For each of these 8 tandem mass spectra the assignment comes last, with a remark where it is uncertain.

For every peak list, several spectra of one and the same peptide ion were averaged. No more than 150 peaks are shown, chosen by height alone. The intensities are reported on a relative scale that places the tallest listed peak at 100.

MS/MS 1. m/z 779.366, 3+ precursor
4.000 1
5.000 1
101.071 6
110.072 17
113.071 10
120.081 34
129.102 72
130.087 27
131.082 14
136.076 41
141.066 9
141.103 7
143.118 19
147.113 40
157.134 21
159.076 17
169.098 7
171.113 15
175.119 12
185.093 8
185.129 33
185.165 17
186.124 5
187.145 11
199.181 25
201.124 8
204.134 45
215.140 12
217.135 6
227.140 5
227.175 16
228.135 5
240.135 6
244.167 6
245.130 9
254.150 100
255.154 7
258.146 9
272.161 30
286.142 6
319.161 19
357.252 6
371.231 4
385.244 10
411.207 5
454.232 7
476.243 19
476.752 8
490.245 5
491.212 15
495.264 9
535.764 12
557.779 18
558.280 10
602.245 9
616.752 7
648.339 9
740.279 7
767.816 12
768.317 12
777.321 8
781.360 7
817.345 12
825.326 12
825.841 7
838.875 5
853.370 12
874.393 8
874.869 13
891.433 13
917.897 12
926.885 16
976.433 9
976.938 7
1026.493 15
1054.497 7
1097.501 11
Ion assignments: 147.113 = y1 +K, 204.134 = y2 +G, 319.161 = y3 +D, 491.212 = y5 +GD, 853.370 = y8 +SFQ, 976.433 = y18^2, 159.076 = b2 +GT, 272.161 = b3 +L, 385.244 = b4 +L, 129.102 = y1-H2O, 130.087 = y1-NH3, 186.124 = y2-H2O, 602.245 = y6-NH3, 917.897 = y17-H2O^2, 141.066 = b2-H2O, 254.150 = b3-H2O, 131.082 = a2, 244.167 = a3, 357.252 = a4, 143.118 = int GL-CO, 171.113 = int GL, 187.145 = int TL-CO, 199.181 = int LL-CO, 215.140 = int TL, 217.135 = int PF-CO, 227.175 = int LL, 245.130 = int PF, 101.071 = imm Q, 120.081 = imm F, 136.076 = imm Y, 255.154 = b3-H2O+i, 976.938 = y18^2+i
Suggested sequence: GTLLVGLEGTYPPFSFQGDDGK plus a potassium ion in place of a proton (+37.956 Da), site not determined
Probability: 0.90

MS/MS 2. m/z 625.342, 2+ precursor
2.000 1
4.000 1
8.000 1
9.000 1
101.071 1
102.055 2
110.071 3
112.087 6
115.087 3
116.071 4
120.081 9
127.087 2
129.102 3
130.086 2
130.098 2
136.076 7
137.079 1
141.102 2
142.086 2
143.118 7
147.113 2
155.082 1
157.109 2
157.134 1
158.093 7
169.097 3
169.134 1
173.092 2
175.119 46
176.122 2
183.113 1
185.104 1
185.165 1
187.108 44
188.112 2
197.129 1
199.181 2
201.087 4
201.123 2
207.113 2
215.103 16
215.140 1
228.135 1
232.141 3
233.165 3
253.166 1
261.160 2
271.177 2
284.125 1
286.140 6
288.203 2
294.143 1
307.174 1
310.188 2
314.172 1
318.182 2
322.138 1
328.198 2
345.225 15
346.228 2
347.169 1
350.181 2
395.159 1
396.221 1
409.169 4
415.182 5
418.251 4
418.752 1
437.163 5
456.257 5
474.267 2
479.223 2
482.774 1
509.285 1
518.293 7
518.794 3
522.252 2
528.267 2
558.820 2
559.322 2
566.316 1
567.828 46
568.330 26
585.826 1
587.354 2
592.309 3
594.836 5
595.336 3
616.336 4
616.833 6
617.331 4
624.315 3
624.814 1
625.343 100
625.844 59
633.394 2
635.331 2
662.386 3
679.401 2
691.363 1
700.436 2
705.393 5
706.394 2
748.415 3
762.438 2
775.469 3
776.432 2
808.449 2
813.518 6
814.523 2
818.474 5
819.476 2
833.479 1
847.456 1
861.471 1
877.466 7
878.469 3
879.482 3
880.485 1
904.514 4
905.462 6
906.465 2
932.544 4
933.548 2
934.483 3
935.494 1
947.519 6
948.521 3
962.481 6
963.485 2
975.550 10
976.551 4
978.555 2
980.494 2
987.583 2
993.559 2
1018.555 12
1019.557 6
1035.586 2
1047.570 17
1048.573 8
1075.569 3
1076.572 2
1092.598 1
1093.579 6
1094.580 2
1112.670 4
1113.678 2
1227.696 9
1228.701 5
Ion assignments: 175.119 = y1 +R, 288.203 = y2 +L, 345.225 = y3 +G, 474.267 = y4 +E, 587.354 = y5 +L, 700.436 = y6 +L, 813.518 = y7 +I, 482.774 = y8^2 +E(na), 1035.586 = y9 +A, 518.293 = y9^2, 567.828 = y10^2 +V, 215.103 = b2 +DV, 286.140 = b3 +A, 437.163 = b4 +E(na), 905.462 = b8, 962.481 = b9 +G, 1075.569 = b10 +L, 157.109 = y1-H2O, 158.093 = y1-NH3, 271.177 = y2-NH3, 328.198 = y3-NH3, 456.257 = y4-H2O, 947.519 = y8-NH3, 1018.555 = y9-NH3, 509.285 = y9-H2O^2, 558.820 = y10-H2O^2, 187.108 = a2, 409.169 = a4, 877.466 = a8, 934.483 = a9, 1047.570 = a10, 616.336 = precursor-H2O^2, 616.833 = precursor-NH3^2, 625.343 = precursor^2, 322.138 = int VAE(na), 102.055 = imm E, 112.087 = imm R-NH3, 176.122 = y1+i, 188.112 = a2+i, 346.228 = y3+i, 518.794 = y9^2+i, 559.322 = y10-H2O^2+i, 568.330 = y10^2+i, 617.331 = precursor-NH3^2+i, 625.844 = precursor^2+i, 814.523 = y7+i, 878.469 = a8+i, 906.465 = b8+i, 935.494 = a9+i, 948.521 = y8-NH3+i, 963.485 = b9+i, 1019.557 = y9-NH3+i, 1048.573 = a10+i, 1076.572 = b10+i
Suggested sequence: DVAEILLEGLR plus a sodium ion in place of a proton (+21.982 Da), site not determined
Probability: 0.99

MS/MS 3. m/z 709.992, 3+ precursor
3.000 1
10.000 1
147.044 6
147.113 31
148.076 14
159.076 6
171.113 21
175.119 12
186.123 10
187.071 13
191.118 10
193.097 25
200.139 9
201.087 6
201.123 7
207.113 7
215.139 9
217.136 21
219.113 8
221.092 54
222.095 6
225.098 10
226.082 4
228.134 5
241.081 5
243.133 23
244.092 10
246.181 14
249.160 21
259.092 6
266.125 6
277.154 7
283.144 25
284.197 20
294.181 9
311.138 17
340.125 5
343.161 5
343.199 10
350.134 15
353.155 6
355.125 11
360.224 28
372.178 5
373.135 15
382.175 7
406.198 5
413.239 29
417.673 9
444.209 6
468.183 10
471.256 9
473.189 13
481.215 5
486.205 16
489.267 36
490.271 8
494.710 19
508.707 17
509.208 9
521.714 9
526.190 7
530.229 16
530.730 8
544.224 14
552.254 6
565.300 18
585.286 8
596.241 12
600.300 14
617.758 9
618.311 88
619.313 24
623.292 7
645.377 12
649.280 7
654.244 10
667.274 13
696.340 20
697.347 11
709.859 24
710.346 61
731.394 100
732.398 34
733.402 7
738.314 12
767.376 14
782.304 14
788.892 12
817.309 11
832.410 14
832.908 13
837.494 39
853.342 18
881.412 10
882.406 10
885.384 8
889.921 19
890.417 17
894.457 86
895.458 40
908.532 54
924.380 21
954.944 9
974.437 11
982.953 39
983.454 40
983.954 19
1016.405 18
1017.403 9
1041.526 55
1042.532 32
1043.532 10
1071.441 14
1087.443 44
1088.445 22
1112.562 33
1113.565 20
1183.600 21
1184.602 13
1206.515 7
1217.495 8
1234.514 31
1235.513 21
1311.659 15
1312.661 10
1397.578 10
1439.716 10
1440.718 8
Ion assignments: 147.113 = y1 +K, 246.181 = y2 +V, 360.224 = y3 +N, 489.267 = y4 +E, 618.311 = y5 +E, 731.394 = y6 +I, 894.457 = y7 +Y, 1041.526 = y8 +F, 1112.562 = y9 +A, 1183.600 = y10 +A, 1311.659 = y11 +Q, 1439.716 = y12 +Q, 788.892 = y13^2 +H, 832.410 = y14^2 +S, 889.921 = y15^2 +N(deam), 982.953 = y17^2 +GE, 221.092 = b2 +YG, 350.134 = b3 +E, 817.309 = b7, 473.189 = b8^2 +Q, 1016.405 = b9 +A, 508.707 = b9^2, 1087.443 = b10 +A, 544.224 = b10^2, 1234.514 = b11 +F, 617.758 = b11^2, 1397.578 = b12 +Y, 343.199 = y3-NH3, 471.256 = y4-H2O, 600.300 = y5-H2O, 881.412 = y15-NH3^2, 974.437 = y17-NH3^2, 1217.495 = b11-NH3, 193.097 = a2, 1206.515 = a11, 159.076 = int GE-CO, 187.071 = int GE, 191.118 = int AF-CO, 215.139 = int IE-CO, 219.113 = int AF, 225.098 = int SH, 226.082 = int EN-H2O, 241.081 = int EE-H2O, 243.133 = int IE, 244.092 = int EN, 249.160 = int YI-CO, 259.092 = int EE, 266.125 = int HQ, 277.154 = int YI, 283.144 = int FY-CO, 311.138 = int FY, 340.125 = int N(deam)SH, 343.161 = int ENV, 353.155 = int SHQ, 355.125 = int EEN-H2O, 372.178 = int IEE, 373.135 = int EEN, 382.175 = int AFY, 406.198 = int YIE, 468.183 = int N(deam)SHQ, 481.215 = int SHQQ, 222.095 = b2+i, 490.271 = y4+i, 509.208 = b9^2+i, 619.313 = y5+i, 732.398 = y6+i, 733.402 = y6+2i, 832.908 = y14^2+i, 890.417 = y15^2+i, 895.458 = y7+i, 983.454 = y17^2+i, 983.954 = y17^2+2i, 1017.403 = b9+i, 1042.532 = y8+i, 1043.532 = y8+2i, 1088.445 = b10+i, 1113.565 = y9+i, 1184.602 = y10+i, 1235.513 = b11+i, 1312.661 = y11+i, 1440.718 = y12+i
Suggested sequence: YGEN(deam)SHQQAAFYIEENVK
Probability: 0.99

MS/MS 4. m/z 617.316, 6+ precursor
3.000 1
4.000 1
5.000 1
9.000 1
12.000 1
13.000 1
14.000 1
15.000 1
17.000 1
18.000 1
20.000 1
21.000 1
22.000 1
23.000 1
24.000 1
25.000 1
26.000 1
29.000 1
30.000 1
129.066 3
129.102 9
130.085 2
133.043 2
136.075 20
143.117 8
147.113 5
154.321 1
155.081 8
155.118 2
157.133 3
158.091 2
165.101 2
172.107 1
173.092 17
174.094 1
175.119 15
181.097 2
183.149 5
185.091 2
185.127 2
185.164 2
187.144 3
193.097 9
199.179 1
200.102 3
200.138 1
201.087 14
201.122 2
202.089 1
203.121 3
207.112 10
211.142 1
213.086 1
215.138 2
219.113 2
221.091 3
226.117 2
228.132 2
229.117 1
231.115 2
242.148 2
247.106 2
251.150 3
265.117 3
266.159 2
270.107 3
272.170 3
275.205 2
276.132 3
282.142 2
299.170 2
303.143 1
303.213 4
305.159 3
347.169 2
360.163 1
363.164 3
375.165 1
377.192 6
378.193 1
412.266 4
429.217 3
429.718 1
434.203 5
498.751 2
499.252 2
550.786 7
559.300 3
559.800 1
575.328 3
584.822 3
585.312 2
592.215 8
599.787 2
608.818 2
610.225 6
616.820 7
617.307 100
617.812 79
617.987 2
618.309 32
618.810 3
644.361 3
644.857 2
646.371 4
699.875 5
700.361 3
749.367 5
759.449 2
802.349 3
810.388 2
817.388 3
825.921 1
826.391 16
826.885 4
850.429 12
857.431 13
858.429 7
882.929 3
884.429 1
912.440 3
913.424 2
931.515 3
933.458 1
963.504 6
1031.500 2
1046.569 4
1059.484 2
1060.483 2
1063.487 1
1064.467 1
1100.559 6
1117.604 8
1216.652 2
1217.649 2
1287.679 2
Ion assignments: 147.113 = y1 +K, 275.205 = y2 +K, 412.266 = y3 +H, 575.328 = y4 +Y, 646.371 = y5 +A, 759.449 = y6 +L, 931.515 = y8 +AT, 1046.569 = y9 +D, 1117.604 = y10 +A, 559.300 = y10^2, 1216.652 = y11 +V, 608.818 = y11^2, 1287.679 = y12 +A, 644.361 = y12^2, 129.102 = y1-H2O, 130.085 = y1-NH3, 1100.559 = y10-NH3, 550.786 = y10-NH3^2, 699.875 = y13-NH3^2, 429.217 = b3-H2O, 617.307 = precursor^6, 242.148 = int AVA, 299.170 = int QAV, 347.169 = int FQA, 363.164 = int SFQ, 434.203 = int SFQA, 136.075 = imm Y, 559.800 = y10^2+i, 644.857 = y12^2+i, 1217.649 = y11+i
Suggested sequence: WFLEN(deam)GVSGIFNLGTGRAESFQAVADATLAYHKK
Probability: 0.70
Not ruled out: WFLENGVSGIFN(deam)LGTGRAESFQAVADATLAYHKK 0.15; WFLENGVSGIFNLGTGRAESFQ(deam)AVADATLAYHKK 0.05

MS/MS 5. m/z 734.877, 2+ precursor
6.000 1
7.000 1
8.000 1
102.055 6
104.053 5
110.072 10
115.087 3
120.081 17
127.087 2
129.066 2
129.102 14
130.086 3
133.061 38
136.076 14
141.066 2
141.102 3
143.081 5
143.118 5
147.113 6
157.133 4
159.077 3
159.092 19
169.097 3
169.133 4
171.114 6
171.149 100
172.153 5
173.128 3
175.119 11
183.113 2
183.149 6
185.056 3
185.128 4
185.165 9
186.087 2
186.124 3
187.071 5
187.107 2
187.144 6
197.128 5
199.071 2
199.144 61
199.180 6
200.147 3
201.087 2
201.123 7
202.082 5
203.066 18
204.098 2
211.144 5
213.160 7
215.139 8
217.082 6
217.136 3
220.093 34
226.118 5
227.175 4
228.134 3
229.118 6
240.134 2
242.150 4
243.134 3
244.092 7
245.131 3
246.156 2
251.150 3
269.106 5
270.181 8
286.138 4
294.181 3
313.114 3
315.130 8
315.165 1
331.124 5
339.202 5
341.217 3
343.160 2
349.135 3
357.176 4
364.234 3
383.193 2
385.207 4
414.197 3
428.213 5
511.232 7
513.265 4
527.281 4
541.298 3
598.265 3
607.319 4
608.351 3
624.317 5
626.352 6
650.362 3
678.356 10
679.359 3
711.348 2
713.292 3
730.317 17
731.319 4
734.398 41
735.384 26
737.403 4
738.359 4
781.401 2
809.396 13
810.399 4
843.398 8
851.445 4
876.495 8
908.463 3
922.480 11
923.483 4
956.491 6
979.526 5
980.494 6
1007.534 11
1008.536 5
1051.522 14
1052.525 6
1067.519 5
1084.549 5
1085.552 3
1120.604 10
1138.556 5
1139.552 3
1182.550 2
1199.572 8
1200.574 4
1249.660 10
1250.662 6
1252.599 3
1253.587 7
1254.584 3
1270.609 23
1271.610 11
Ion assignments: 133.061 = y1 +N, 220.093 = y2 +S, 349.135 = y3 +E, 730.317 = y6 +HML, 843.398 = y7 +I, 956.491 = y8 +I, 1084.549 = y9 +Q, 1199.572 = y10 +N(deam), 1270.609 = y11 +A, 199.144 = b2 +VV, 270.181 = b3 +A, 385.207 = b4 +N(deam), 513.265 = b5 +Q, 626.352 = b6 +I, 876.495 = b8 +IH, 1007.534 = b9 +M, 1249.660 = b11 +LE, 202.082 = y2-H2O, 203.066 = y2-NH3, 331.124 = y3-H2O, 713.292 = y6-NH3, 1067.519 = y9-NH3, 1182.550 = y10-NH3, 1252.599 = y11-H2O, 1253.587 = y11-NH3, 171.149 = a2, 979.526 = a9, 143.118 = int VA-CO, 159.077 = int AN(deam)-CO, 171.114 = int VA, 187.071 = int AN(deam), 199.071 = int ES-H2O, 199.180 = int II-CO, 215.139 = int LE-CO, 217.082 = int ES, 217.136 = int ML-CO, 227.175 = int II, 242.150 = int QI, 243.134 = int LE, 244.092 = int N(deam)Q, 245.131 = int ML, 251.150 = int IH, 269.106 = int HM, 286.138 = int VAN(deam), 315.130 = int AN(deam)Q, 357.176 = int N(deam)QI, 364.234 = int IIH, 414.197 = int VAN(deam)Q, 428.213 = int AN(deam)QI, 511.232 = int HMLE, 102.055 = imm E, 104.053 = imm M, 110.072 = imm H, 172.153 = a2+i, 200.147 = b2+i, 731.319 = y6+i, 1008.536 = b9+i, 1085.552 = y9+i, 1200.574 = y10+i, 1250.662 = b11+i, 1254.584 = y11-NH3+i, 1271.610 = y11+i
Suggested sequence: VVAN(deam)QIIHMLESN
Probability: 0.99

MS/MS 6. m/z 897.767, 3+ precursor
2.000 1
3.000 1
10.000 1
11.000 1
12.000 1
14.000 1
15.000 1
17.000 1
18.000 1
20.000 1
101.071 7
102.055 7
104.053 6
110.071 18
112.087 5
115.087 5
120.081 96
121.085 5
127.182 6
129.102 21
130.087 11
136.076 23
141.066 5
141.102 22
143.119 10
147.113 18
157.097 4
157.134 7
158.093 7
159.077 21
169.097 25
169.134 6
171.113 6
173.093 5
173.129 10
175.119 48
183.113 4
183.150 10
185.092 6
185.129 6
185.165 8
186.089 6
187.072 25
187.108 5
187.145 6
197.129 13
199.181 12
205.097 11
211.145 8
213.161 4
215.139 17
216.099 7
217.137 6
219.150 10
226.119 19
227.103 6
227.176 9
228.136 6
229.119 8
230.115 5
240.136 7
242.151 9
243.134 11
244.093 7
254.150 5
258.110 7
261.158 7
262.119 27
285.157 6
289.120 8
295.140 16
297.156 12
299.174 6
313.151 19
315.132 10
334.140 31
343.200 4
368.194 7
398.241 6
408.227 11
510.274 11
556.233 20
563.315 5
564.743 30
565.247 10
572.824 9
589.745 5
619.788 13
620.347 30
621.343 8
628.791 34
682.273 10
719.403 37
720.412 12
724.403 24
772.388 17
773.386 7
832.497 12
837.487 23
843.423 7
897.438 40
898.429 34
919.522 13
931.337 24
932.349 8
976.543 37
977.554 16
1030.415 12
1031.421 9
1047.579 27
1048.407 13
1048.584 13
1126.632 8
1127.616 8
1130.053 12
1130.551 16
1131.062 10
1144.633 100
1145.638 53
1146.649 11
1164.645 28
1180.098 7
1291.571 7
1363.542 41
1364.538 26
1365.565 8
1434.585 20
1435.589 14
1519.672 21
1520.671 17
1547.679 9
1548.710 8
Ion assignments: 175.119 = y1 +R, 563.315 = y5, 719.403 = y7 +VG, 832.497 = y8 +I, 919.522 = y9 +S, 976.543 = y10 +G, 1047.579 = y11 +A, 1144.633 = y12 +P, 572.824 = y12^2, 1130.053 = y22^2, 187.072 = b2 +DA, 334.140 = b3 +F, 1048.407 = b9, 1363.542 = b12 +SLD, 1434.585 = b13 +A, 1547.679 = b14 +L, 158.093 = y1-NH3, 1126.632 = y12-H2O, 1127.616 = y12-NH3, 159.077 = a2, 1519.672 = a14, 129.102 = int VG-CO, 141.102 = int PA-CO, 157.097 = int VG, 157.134 = int AL-CO, 169.097 = int PA, 183.150 = int LP-CO, 185.129 = int AL, 185.165 = int IV-CO, 187.108 = int VS, 211.145 = int LP, 213.161 = int IV, 216.099 = int AGS, 226.119 = int PAG, 229.119 = int LD, 313.151 = int PAGS, 112.087 = imm R-NH3, 120.081 = imm F, 136.076 = imm Y, 121.085 = imm F+i, 720.412 = y7+i, 977.554 = y10+i, 1048.584 = y11+i, 1130.551 = y22^2+i, 1131.062 = y22^2+2i, 1145.638 = y12+i, 1146.649 = y12+2i, 1364.538 = b12+i, 1435.589 = b13+i, 1520.671 = a14+i
Suggested sequence: DAFVSNNYDSLDALPAGSIVGTSSLR with a sodium ion in place of a proton (+21.982 Da) (unlocalised)
Probability: 0.99

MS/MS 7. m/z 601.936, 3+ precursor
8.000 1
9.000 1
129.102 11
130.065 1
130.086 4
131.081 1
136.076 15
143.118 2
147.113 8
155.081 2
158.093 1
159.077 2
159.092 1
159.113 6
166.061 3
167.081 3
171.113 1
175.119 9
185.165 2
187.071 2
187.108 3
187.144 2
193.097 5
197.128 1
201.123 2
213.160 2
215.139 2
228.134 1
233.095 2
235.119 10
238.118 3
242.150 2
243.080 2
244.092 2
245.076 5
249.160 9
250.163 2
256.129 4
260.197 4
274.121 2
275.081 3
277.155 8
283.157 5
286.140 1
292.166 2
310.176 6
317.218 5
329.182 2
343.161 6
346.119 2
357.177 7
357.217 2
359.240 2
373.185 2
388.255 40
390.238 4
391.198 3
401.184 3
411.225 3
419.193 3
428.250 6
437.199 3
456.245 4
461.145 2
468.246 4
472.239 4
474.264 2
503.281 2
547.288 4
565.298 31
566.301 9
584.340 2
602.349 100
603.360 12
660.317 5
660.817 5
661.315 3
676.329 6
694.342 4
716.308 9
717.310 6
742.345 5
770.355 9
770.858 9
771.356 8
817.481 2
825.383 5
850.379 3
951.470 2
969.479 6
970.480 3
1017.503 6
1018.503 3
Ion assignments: 147.113 = y1 +K, 310.176 = y2 +Y, 411.225 = y3 +T, 468.246 = y4 +G, 565.298 = y5 +P, 283.157 = y5^2, 694.342 = y6 +E, 825.383 = y7 +M, 277.155 = b2 +YL, 390.238 = b3 +L, 850.379 = b7, 129.102 = y1-H2O, 130.086 = y1-NH3, 292.166 = y2-H2O, 547.288 = y5-H2O, 676.329 = y6-H2O, 249.160 = a2, 238.118 = int PGT-H2O, 256.129 = int PGT, 346.119 = int C(cam)NA, 419.193 = int PGTY, 461.145 = int C(cam)NAD, 136.076 = imm Y, 250.163 = a2+i, 566.301 = y5+i
Suggested sequence: YLLC(cam)NADEMEPGTYK
Probability: 0.99

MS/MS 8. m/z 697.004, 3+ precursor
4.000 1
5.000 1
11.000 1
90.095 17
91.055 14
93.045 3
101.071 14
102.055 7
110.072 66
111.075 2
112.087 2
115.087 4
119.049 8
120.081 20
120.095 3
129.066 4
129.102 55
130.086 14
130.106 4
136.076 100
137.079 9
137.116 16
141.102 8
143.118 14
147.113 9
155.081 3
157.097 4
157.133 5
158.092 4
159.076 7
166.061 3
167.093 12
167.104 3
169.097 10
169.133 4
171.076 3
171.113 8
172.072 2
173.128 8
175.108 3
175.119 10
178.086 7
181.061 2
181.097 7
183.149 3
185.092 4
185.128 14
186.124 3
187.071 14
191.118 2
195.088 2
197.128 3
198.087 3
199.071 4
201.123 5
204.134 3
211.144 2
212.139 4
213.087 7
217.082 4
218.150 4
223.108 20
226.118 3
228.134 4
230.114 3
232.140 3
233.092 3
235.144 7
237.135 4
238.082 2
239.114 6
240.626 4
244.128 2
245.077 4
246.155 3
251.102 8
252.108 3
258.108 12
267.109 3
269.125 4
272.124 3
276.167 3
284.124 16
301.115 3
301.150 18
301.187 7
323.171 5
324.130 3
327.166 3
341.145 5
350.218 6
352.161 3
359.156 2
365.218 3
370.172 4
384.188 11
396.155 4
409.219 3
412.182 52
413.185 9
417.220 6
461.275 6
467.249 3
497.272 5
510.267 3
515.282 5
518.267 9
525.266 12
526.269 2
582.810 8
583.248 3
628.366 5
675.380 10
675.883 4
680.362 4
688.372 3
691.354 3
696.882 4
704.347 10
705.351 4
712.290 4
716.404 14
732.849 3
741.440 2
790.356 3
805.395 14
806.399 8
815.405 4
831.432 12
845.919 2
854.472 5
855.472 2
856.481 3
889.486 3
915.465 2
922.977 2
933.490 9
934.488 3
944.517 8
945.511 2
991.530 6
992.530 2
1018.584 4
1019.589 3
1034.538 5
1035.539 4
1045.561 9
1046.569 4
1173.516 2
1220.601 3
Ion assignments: 175.119 = y1 +R, 232.140 = y2 +G, 417.220 = y4 +GQ, 518.267 = y5 +T, 704.347 = y6 +W, 805.395 = y7 +T, 933.490 = y8 +K, 467.249 = y8^2, 1034.538 = y9 +T, 1220.601 = y11 +GE, 158.092 = y1-NH3, 272.124 = int VN(deam)G, 101.071 = imm Q, 102.055 = imm E, 112.087 = imm R-NH3, 120.081 = imm F, 136.076 = imm Y, 137.079 = imm Y+i, 705.351 = y6+i, 806.399 = y7+i, 934.488 = y8+i, 1035.539 = y9+i
Suggested sequence: YKFTDVN(deam)GETKTWTGQGR
Probability: 0.99

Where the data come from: Origin (species): Escherichia coli. MS2 fragmentation method: HCD.